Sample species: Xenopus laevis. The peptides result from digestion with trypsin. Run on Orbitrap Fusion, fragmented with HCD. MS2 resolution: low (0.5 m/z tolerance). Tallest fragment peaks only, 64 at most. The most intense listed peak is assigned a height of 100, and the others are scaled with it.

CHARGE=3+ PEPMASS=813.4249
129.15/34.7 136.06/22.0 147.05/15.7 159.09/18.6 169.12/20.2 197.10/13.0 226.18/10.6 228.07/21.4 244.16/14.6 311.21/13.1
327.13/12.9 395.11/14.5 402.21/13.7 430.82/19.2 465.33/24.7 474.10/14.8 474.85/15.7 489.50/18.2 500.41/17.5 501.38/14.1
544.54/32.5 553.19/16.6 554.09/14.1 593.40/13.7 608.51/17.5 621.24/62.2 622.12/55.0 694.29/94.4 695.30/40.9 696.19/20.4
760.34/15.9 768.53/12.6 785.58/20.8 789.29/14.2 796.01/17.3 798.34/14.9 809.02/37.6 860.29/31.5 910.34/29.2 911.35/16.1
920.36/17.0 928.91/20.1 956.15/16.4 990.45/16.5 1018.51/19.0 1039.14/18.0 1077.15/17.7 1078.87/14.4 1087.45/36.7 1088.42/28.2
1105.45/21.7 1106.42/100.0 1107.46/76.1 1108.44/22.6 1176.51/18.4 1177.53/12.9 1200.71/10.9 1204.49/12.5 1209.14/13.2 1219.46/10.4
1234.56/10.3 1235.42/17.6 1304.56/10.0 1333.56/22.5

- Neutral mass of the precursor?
  By the relation M = (m/z − 1.00728) × 3, M is 2437.253 Da.

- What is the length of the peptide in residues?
  Length: 24 residues.

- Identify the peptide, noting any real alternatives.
  RGPNPVPAASASVQPVTDPFAFGR
Certainty: 99%

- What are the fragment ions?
  129.15	a1+
311.21	b6++ or b3+
395.11	b8++
430.82	b9++
474.10	b10++
553.19	b12++
621.24	b6+
694.29	y6+
695.30	y6+ isotope
789.29	b8+
860.29	b9+
910.34	y8+
911.35	y8+ isotope
990.45	a11+
1018.51	b11+
1087.45	b12-H2O+
1105.45	b12+
1106.42	y10+
1107.46	y10+ isotope
1204.49	b13+
1234.56	y11+
1333.56	y12+

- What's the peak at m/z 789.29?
  m/z 789.29 is identified as b8+, representing the first 8 residues (RGPNPVPA), charge 1+.

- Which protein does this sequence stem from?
  Protein transport protein sec16 (sec16a.L, A0A8J0TIW6), residues 30 to 53; the same sequence is also encoded elsewhere (other genes: 1).